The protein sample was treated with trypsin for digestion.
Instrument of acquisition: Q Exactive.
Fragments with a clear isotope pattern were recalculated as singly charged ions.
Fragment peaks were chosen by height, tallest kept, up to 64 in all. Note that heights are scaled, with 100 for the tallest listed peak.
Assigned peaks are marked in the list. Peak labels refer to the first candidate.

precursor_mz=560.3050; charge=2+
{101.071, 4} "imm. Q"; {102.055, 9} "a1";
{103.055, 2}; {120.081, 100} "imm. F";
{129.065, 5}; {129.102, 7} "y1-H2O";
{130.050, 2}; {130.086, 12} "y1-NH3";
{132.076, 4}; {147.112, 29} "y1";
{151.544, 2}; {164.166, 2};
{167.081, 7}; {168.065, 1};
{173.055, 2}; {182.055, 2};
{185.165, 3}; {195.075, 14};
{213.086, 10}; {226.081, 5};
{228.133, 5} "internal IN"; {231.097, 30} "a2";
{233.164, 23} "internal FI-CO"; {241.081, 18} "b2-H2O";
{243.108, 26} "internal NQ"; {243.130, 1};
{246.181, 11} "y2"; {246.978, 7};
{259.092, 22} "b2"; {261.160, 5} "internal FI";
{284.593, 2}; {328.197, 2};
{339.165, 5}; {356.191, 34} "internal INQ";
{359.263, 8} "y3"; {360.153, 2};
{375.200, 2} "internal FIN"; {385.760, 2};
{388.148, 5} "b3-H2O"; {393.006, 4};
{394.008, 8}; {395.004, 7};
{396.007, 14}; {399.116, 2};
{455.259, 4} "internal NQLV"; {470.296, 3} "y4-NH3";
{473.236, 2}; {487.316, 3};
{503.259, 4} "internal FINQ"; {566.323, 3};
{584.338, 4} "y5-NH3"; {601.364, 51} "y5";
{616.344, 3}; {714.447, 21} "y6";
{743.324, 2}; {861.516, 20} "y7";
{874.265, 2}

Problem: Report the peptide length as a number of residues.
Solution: Residue count: 9.

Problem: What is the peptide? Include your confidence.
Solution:
1) EEFINQLVK | 99%

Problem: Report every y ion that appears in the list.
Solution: y1, y2, y3, y5, y6 and y7.